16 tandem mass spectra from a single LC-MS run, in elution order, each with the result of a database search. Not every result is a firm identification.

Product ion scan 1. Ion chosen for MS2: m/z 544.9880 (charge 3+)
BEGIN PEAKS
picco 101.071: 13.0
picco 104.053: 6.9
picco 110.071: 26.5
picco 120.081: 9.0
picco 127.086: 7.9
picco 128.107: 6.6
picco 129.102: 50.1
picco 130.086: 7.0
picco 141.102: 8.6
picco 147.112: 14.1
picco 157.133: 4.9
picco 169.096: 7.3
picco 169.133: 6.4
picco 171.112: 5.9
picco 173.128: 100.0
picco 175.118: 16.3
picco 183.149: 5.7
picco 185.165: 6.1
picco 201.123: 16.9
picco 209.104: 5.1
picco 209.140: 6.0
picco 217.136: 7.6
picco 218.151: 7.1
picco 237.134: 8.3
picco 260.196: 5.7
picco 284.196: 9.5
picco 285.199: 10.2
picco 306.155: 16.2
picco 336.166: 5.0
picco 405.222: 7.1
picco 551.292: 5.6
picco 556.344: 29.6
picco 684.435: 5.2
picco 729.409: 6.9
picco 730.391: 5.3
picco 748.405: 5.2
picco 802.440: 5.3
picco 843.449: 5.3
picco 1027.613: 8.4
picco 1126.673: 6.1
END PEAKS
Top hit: TVPAHVETLKPLQAK as its M+1 isotope, probability 99%
Modifications: none | Share of listed intensity explained: 70%
Fragment ions: 101.071 [imm Q], 110.071 [imm H], 129.102 [y1-18], 130.086 [y1-17], 141.102 [int PA-28], 147.112 [y1], 169.096 [int PA], 173.128 [a2], 201.123 [b2], 209.104 [int AH], 209.140 [int HV-28], 218.151 [y2], 237.134 [int HV], 306.155 [int PAH], 405.222 [int VPAH], 556.344 [y5], 684.435 [y6], 1027.613 [y9], 1126.673 [y10]

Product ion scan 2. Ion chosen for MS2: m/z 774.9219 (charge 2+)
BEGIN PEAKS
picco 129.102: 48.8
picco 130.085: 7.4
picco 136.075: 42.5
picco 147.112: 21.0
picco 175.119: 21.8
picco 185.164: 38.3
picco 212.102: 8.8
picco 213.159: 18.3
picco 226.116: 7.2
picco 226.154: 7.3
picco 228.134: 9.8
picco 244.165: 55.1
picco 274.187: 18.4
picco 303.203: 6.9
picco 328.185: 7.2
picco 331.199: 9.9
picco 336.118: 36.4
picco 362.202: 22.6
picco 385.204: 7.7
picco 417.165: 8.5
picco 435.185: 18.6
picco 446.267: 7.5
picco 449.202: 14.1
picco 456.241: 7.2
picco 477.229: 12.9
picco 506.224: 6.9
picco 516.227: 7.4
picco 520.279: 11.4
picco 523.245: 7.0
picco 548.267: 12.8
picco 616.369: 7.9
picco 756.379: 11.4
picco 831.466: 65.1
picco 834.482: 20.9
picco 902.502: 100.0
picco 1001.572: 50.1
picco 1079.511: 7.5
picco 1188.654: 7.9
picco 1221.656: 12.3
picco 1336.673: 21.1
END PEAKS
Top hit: LVDGYVAGGTAVTVAR, probability 99%
Modifications: none | Share of listed intensity explained: 59%
Fragment ions: 136.075 [imm Y], 175.119 [y1], 185.164 [a2], 213.159 [b2], 228.134 [int VAG], 328.185 [b3], 336.118 [int DGY], 385.204 [b4], 435.185 [int VDGY], 446.267 [y4], 548.267 [b5], 616.369 [y6], 831.466 [y9], 902.502 [y10], 1001.572 [y11], 1221.656 [y13], 1336.673 [y14]

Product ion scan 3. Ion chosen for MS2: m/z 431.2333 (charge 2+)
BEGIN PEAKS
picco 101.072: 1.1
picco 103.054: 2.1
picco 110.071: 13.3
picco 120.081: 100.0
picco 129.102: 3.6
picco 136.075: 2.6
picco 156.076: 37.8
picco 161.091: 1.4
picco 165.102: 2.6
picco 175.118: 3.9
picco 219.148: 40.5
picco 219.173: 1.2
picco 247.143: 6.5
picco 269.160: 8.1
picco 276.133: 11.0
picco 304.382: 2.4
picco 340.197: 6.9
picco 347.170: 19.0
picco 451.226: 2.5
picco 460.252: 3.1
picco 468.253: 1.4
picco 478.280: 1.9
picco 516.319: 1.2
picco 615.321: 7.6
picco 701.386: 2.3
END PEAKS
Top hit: FVFQAIH, probability 99%
Modifications: none | Share of listed intensity explained: 91%
Fragment ions: 101.072 [imm Q], 110.071 [imm H], 120.081 [imm F], 156.076 [y1], 219.148 [a2], 247.143 [b2], 269.160 [y2], 276.133 [int FQ], 340.197 [y3], 347.170 [int FQA], 451.226 [y4-17], 460.252 [int FQAI], 468.253 [y4], 615.321 [y5]

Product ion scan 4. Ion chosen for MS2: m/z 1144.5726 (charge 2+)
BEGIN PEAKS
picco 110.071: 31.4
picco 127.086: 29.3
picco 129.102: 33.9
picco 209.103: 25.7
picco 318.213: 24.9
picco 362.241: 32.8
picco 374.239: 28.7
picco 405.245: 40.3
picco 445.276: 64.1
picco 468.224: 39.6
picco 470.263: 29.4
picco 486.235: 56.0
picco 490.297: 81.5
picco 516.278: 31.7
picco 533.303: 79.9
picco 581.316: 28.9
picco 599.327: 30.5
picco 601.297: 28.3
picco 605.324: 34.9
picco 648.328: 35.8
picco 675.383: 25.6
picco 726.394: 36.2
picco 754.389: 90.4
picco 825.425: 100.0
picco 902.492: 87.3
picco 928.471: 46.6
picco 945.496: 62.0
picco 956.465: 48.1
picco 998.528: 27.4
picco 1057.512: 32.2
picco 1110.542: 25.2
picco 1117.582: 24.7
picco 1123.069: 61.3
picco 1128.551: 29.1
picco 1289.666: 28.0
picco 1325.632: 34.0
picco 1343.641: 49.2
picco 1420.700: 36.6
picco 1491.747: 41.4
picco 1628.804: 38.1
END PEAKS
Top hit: GLMTTIHAMTASQPTVDGASK[Carbamyl]K, probability 40%
Fragment ions: 110.071 [imm H], 129.102 [y1-18], 209.103 [int HA], 318.213 [y2], 405.245 [y3], 486.235 [b5-18], 516.278 [y5-17], 533.303 [y5], 648.328 [y6], 726.394 [a7], 754.389 [b7], 825.425 [b8], 928.471 [y9-17], 945.496 [y9], 956.465 [b9], 1057.512 [b10], 1110.542 [b11-18], 1128.551 [b11], 1325.632 [b13-18], 1343.641 [b13]

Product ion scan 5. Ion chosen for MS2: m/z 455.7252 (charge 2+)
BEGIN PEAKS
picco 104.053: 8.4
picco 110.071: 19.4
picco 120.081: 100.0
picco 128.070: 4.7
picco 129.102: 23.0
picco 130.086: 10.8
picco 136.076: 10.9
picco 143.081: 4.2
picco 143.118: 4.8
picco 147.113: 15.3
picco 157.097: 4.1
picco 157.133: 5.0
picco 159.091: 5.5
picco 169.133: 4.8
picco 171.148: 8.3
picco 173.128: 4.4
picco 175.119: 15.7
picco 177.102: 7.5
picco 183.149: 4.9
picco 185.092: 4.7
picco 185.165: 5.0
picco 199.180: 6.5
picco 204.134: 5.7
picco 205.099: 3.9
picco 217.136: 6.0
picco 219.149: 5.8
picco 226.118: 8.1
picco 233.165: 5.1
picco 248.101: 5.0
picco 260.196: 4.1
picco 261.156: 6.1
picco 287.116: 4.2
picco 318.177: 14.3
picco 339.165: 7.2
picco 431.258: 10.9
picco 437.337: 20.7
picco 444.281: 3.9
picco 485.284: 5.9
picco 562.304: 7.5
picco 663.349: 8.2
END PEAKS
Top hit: [Carbamyl]-GFTMIGGGK, probability 85%
Modifications: carbamylation on the N-terminus | Share of listed intensity explained: 52%
Fragment ions: 104.053 [imm M], 120.081 [imm F], 129.102 [y1-18], 130.086 [y1-17], 147.113 [y1], 204.134 [y2], 248.101 [b2], 261.156 [y3], 318.177 [y4], 431.258 [y5], 562.304 [y6], 663.349 [y7]

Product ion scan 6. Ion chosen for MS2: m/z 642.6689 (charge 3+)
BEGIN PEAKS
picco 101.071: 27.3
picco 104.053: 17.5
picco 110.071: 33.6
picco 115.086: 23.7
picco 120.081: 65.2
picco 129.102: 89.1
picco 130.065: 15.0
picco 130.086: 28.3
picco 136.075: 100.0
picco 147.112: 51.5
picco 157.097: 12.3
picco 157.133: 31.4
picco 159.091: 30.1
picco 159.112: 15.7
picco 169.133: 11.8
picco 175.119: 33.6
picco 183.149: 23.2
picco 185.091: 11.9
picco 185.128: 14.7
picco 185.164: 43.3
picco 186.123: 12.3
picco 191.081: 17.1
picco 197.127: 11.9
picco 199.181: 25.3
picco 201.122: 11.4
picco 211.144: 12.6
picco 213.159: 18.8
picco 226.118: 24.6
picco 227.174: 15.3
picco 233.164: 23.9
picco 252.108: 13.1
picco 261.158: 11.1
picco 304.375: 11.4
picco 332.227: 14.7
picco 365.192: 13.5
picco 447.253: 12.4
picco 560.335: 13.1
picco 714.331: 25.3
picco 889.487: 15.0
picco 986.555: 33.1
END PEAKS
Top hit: YWNHLPQPSELLDGKK as its M+1 isotope, probability 90%
Modifications: none | Share of listed intensity explained: 48%
Fragment ions: 101.071 [imm Q], 110.071 [imm H], 129.102 [y1-18], 130.086 [y1-17], 136.075 [imm Y], 147.112 [y1], 159.091 [imm W], 332.227 [y3], 365.192 [int NHL], 447.253 [y4], 560.335 [y5], 714.331 [b5], 889.487 [y8], 986.555 [y9]

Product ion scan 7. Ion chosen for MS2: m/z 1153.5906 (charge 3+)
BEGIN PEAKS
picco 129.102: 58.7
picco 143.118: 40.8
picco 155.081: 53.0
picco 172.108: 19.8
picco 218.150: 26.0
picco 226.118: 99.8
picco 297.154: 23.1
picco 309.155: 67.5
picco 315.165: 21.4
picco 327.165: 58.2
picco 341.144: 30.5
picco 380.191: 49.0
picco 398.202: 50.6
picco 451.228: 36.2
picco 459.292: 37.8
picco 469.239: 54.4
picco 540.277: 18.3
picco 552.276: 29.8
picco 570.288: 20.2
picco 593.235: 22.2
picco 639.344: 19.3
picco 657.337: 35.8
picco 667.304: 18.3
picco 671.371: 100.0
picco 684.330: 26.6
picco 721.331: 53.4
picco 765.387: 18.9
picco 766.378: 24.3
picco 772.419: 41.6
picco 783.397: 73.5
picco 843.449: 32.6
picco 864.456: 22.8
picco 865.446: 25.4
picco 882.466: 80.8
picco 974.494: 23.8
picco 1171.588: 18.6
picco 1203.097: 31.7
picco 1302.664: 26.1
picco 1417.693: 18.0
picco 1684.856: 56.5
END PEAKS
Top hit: PGATAATNVLPGM[Oxidation]AGYKAGPTVDQSLMATPDQIAK, probability 50%; else PGATAATNLVP[Oxidation]GMAGYKAGPTVDQSLMATPDQIAK, probability 15%; else PGATAATNLVPGM[Oxidation]AGYKAGPTVDQSLMATPDQIAK, probability 10%
Fragment ions for the first candidate: 129.102 [y1-18], 155.081 [b2], 218.150 [y2], 226.118 [b3], 297.154 [int TNV-18], 309.155 [b4-18], 315.165 [int TNV], 327.165 [b4], 341.144 [int PDQ], 380.191 [b5-18], 398.202 [b5], 451.228 [b6-18], 459.292 [y4], 469.239 [b6], 552.276 [b7-18], 570.288 [b7], 593.235 [int PGM[Oxidation]AGY], 667.304 [b8-17], 671.371 [y6], 684.330 [b8], 765.387 [b9-18], 766.378 [b9-17], 772.419 [y7], 783.397 [b9], 843.449 [y8], 974.494 [y9], 1302.664 [y12], 1417.693 [y13]

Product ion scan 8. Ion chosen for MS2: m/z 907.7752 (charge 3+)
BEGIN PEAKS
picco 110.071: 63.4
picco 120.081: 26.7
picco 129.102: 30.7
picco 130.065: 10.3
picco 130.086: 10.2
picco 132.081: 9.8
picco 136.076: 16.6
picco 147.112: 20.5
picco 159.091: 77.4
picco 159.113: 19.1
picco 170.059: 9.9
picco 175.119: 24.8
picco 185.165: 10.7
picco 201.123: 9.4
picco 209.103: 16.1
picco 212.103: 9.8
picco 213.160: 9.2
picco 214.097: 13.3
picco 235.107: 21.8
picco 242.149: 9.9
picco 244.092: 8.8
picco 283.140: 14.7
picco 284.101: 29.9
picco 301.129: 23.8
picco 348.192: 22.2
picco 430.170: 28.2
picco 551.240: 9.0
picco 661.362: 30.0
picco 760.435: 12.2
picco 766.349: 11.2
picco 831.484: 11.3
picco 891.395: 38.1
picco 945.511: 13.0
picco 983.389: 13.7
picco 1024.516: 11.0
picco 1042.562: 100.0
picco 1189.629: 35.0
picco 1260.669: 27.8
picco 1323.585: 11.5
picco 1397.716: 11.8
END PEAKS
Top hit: WNEMLFHDLHHAFPNAVGTLSQR as its M+1 isotope, probability 99%
Modifications: none | Share of listed intensity explained: 66%
Fragment ions: 110.071 [imm H], 120.081 [imm F], 159.091 [imm W], 175.119 [y1], 201.123 [int LS], 209.103 [int HA], 212.103 [int PN], 244.092 [int NE], 283.140 [int PNA], 284.101 [b2-17], 301.129 [b2], 430.170 [b3], 661.362 [y6], 760.435 [y7], 766.349 [b12(2+)], 945.511 [y9], 1042.562 [y10], 1189.629 [y11], 1260.669 [y12], 1323.585 [b10], 1397.716 [y13]

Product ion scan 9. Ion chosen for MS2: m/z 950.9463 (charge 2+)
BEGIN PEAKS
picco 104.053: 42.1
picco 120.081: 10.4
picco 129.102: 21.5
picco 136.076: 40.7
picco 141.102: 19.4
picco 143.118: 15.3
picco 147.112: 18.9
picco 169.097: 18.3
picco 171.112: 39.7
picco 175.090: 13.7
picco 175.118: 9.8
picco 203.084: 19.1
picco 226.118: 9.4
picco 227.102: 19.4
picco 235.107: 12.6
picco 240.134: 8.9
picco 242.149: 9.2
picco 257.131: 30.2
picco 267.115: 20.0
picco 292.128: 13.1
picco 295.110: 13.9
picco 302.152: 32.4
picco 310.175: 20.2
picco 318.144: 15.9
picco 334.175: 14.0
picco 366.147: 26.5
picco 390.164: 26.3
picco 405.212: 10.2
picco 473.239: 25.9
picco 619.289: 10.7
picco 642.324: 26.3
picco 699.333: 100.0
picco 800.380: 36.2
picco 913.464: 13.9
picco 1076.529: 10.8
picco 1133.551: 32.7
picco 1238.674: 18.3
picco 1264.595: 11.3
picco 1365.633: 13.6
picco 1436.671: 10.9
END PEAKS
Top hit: VAMYATMGYITP[Oxidation]EFYK, probability 45%
Fragment ions: 104.053 [imm M], 120.081 [imm F], 129.102 [y1-18], 136.076 [imm Y], 143.118 [a2], 147.112 [y1], 171.112 [b2], 175.090 [int AM-28], 203.084 [int AM], 235.107 [int YA], 267.115 [int MY-28], 295.110 [int MY], 302.152 [b3], 310.175 [y2], 334.175 [int GYI], 366.147 [int AMY], 390.164 [int P[Oxidation]EF], 619.289 [b6-18], 699.333 [y5], 800.380 [y6], 913.464 [y7], 1076.529 [y8], 1133.551 [y9], 1264.595 [y10], 1365.633 [y11], 1436.671 [y12]

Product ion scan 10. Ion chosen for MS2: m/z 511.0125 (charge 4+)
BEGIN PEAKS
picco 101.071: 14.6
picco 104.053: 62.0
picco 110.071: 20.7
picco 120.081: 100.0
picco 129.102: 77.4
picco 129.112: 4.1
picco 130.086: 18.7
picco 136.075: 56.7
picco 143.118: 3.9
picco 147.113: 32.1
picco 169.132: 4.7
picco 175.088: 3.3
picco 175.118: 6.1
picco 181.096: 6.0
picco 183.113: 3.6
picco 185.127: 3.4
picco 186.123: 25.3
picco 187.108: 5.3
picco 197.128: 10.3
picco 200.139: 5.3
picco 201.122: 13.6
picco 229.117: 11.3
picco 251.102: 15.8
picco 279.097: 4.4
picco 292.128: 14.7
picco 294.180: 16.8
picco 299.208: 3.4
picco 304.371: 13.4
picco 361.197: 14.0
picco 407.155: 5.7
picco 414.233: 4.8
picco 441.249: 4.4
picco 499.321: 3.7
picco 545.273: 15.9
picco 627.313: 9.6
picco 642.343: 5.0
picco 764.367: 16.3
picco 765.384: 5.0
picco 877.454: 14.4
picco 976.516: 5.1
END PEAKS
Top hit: MGKLDIDYQVLHDAFFK as its M+1 isotope, probability 99%
Modifications: none | Share of listed intensity explained: 85%
Fragment ions: 101.071 [imm Q], 104.053 [imm M], 110.071 [imm H], 120.081 [imm F], 129.102 [y1-18], 130.086 [y1-17], 136.075 [imm Y], 147.113 [y1], 186.123 [int GK], 201.122 [int LD-28], 229.117 [int LD], 251.102 [int DY-28], 279.097 [int DY], 292.128 [int YQ], 294.180 [y2], 299.208 [int GKL], 407.155 [int DYQ], 414.233 [int GKLD], 441.249 [y3], 545.273 [b5], 627.313 [y5], 764.367 [y6], 877.454 [y7], 976.516 [y8]

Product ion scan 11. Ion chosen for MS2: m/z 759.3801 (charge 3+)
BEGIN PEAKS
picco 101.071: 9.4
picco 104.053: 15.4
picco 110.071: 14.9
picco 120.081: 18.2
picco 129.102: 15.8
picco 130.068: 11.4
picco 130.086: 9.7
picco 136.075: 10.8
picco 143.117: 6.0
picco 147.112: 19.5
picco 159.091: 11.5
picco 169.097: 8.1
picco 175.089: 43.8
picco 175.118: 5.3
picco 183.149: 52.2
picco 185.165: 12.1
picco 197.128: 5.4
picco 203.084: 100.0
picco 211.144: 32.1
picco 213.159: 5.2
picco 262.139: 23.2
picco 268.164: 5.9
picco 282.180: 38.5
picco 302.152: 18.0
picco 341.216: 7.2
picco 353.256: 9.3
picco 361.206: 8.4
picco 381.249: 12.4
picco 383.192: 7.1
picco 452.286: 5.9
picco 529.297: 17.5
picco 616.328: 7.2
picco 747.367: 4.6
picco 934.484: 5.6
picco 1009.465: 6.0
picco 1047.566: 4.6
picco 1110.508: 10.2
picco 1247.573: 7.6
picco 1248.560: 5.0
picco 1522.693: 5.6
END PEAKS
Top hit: MAVPLAVAGAFHTDFM[Oxidation]APAVDK as its M+1 isotope, probability 98%
Modifications: oxidation on M16 | Share of listed intensity explained: 82%
Fragment ions: 104.053 [imm M], 110.071 [imm H], 120.081 [imm F], 129.102 [y1-18], 130.086 [y1-17], 147.112 [y1], 169.097 [int AP], 175.089 [a2], 183.149 [int PL-28], 197.128 [int VP], 203.084 [b2], 211.144 [int PL], 262.139 [y2], 268.164 [int AVP], 282.180 [int PLA], 302.152 [b3], 361.206 [y3], 381.249 [int AVPL], 383.192 [int PAVD], 452.286 [int PLAVA], 529.297 [y5], 747.367 [y7], 1009.465 [y9], 1110.508 [y10], 1247.573 [y11], 1522.693 [y14]

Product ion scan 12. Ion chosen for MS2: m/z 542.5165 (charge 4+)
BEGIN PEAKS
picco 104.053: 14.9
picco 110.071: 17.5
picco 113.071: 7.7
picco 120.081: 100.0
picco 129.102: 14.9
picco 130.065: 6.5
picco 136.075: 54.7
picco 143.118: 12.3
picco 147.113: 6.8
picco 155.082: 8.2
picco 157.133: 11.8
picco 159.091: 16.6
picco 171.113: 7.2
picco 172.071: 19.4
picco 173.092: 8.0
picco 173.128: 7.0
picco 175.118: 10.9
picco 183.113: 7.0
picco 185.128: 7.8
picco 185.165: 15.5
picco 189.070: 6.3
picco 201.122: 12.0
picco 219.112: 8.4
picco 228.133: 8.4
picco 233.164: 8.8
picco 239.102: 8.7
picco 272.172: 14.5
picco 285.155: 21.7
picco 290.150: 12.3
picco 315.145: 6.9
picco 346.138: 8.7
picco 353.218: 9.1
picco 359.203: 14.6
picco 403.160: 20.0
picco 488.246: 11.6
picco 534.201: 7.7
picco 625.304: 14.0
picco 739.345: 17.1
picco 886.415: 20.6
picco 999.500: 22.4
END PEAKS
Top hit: EAYGMFALNGILFNHESPR as its M+1 isotope, probability 85%
Modifications: none | Share of listed intensity explained: 76%
Fragment ions: 104.053 [imm M], 110.071 [imm H], 120.081 [imm F], 136.075 [imm Y], 143.118 [int GI-28], 157.133 [int AL-28], 171.113 [int GI], 172.071 [int NG], 173.092 [a2], 175.118 [y1], 185.128 [int AL], 189.070 [int GM], 219.112 [int FA], 228.133 [int LN], 272.172 [y2], 285.155 [int LNG], 346.138 [b3-18], 359.203 [y3], 403.160 [b4-18], 488.246 [y4], 534.201 [b5-18], 625.304 [y5], 739.345 [y6], 886.415 [y7], 999.500 [y8]

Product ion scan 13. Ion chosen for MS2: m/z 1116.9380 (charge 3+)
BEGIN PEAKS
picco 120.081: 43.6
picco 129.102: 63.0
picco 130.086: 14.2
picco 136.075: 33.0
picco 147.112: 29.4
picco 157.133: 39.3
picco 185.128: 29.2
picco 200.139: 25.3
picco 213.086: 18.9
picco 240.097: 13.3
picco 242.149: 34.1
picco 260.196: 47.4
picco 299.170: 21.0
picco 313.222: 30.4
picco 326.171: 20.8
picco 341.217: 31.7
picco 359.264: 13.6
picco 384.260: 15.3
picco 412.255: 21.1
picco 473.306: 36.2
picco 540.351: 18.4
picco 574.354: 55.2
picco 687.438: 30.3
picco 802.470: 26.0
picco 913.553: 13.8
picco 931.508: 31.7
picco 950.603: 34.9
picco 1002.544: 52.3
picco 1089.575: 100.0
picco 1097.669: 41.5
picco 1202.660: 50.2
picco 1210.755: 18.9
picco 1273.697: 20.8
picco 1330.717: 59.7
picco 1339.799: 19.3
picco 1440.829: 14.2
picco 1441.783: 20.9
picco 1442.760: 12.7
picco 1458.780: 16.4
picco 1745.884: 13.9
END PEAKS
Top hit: AIGVAKPLSLFLETYGTEQGALSAEDITNVLK, probability 99%
Modifications: none | Share of listed intensity explained: 89%
Fragment ions: 120.081 [imm F], 129.102 [y1-18], 130.086 [y1-17], 136.075 [imm Y], 147.112 [y1], 157.133 [a2], 185.128 [b2], 200.139 [int AK], 242.149 [b3], 260.196 [y2], 313.222 [a4], 341.217 [b4], 359.264 [y3], 384.260 [a5], 412.255 [b5], 473.306 [y4], 540.351 [b6], 574.354 [y5], 687.438 [y6], 802.470 [y7], 931.508 [y8], 950.603 [b10], 1002.544 [y9], 1089.575 [y10], 1097.669 [b11], 1202.660 [y11], 1210.755 [b12], 1273.697 [y12], 1330.717 [y13], 1339.799 [b13], 1458.780 [y14], 1745.884 [y17]

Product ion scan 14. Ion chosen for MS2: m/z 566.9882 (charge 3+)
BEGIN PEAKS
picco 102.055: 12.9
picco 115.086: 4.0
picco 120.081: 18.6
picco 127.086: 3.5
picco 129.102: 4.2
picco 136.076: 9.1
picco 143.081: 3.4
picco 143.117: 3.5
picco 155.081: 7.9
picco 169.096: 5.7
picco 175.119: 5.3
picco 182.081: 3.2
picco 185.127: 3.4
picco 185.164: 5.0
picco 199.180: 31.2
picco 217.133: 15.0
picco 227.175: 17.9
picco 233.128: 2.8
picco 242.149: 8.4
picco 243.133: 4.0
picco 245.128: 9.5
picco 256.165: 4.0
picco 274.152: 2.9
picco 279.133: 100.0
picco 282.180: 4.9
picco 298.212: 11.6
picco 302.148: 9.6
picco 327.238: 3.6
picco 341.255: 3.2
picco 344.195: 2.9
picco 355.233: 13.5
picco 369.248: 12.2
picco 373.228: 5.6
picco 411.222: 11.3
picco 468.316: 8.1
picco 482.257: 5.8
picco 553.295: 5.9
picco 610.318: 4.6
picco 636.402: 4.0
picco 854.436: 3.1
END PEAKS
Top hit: LIAAVPALEAAGPFVPY, probability 90%
Modifications: none | Share of listed intensity explained: 90%
Fragment ions: 102.055 [imm E], 115.086 [int AA-28], 120.081 [imm F], 127.086 [int GP-28], 136.076 [imm Y], 143.081 [int AA], 155.081 [int GP], 169.096 [int PA], 182.081 [y1], 185.127 [int IA], 199.180 [a2], 217.133 [int PF-28], 227.175 [b2], 242.149 [int AAV], 243.133 [int LE], 245.128 [int PF], 256.165 [int IAA], 279.133 [y2], 282.180 [int PAL], 298.212 [b3], 302.148 [int GPF], 341.255 [a4], 344.195 [int PFV], 355.233 [int IAAV], 369.248 [b4], 411.222 [int PALE], 468.316 [b5], 482.257 [int PALEA], 553.295 [int PALEAA], 636.402 [b7]

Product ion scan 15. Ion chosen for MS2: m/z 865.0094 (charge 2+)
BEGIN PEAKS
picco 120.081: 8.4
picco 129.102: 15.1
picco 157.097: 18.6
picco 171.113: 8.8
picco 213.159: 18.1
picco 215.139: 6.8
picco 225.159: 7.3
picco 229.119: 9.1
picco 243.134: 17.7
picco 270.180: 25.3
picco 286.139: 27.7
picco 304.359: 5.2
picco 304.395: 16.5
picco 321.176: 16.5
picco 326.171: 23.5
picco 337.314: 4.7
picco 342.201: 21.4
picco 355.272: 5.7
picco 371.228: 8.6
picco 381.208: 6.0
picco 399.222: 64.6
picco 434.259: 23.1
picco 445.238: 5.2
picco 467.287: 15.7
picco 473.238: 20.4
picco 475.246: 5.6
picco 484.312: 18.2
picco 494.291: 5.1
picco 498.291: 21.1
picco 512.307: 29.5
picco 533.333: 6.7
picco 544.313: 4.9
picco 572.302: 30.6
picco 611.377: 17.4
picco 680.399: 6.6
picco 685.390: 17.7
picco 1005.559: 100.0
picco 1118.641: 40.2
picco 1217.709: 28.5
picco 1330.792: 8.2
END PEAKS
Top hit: not identified

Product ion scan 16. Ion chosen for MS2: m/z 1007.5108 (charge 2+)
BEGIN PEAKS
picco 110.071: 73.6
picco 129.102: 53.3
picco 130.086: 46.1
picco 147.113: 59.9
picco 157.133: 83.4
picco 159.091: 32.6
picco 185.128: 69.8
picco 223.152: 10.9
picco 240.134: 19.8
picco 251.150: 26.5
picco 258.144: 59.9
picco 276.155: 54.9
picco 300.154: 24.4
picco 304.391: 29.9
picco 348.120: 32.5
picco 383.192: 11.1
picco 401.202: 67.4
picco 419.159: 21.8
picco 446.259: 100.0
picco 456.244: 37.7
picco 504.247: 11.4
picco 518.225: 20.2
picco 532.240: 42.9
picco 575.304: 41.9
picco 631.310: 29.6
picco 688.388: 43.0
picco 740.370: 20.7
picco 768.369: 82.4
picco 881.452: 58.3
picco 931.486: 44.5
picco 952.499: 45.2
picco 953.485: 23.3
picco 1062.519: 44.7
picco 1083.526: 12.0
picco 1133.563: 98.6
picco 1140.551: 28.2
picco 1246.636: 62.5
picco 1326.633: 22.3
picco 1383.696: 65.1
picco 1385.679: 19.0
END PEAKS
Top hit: unknown

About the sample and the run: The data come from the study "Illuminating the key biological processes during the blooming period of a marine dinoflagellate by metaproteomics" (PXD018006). Taxonomy: Prorocentrum donghaiense. Conditions of this sample: material: cells (field phytoplankton); setting: coastal sea, dinoflagellate bloom area; extract: tryptic peptides, high-pH reversed-phase fraction. Peptides were generated by digestion with trypsin. Tandem mass spectra were obtained on Q Exactive HF by means of HCD fragmentation.